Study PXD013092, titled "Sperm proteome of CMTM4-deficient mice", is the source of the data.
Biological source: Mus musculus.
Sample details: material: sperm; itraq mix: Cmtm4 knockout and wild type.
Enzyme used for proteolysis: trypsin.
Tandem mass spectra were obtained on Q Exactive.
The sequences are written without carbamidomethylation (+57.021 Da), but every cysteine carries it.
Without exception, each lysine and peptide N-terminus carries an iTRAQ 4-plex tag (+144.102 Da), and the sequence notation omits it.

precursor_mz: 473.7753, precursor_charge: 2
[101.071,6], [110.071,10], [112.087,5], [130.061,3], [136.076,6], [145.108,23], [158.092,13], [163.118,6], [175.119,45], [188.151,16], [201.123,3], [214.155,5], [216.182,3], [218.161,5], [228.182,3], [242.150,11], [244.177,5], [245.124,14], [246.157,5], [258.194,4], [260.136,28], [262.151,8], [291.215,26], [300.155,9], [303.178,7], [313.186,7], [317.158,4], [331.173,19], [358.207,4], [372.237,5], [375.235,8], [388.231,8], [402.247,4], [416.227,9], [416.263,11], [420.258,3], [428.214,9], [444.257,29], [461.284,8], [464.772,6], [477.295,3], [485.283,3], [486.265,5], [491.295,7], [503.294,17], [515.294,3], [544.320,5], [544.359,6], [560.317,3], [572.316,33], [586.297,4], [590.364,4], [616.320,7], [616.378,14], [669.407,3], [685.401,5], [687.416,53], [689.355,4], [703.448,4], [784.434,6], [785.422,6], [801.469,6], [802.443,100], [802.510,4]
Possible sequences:
1. DALQISR (prob. 85%)
2. DALQLSR (prob. 10%)
These differ only by I and L, which have the same mass.
Modified residues: only the fixed ones
Precursor error: -0.5 ppm
Residues whose order the peaks leave open: none
Identified fragments, assuming the first:
175.119: y1
262.151: y2
375.235: y3
503.294: y4
616.378: y5
687.416: y6
260.136: b1
331.173: b2
444.257: b3
572.316: b4
685.401: b5
158.092: y1-NH3
245.124: y2-NH3
358.207: y3-NH3
485.283: y4-H2O
486.265: y4-NH3
669.407: y6-H2O
303.178: a2
416.263: a3
544.320: a4
464.772: precursor-H2O++
201.123: int(IS)
214.155: int(LQ-CO)
242.150: int(LQ)
313.186: int(ALQ)
101.071: imm Q
112.087: imm R-NH3
145.108: cleaved tag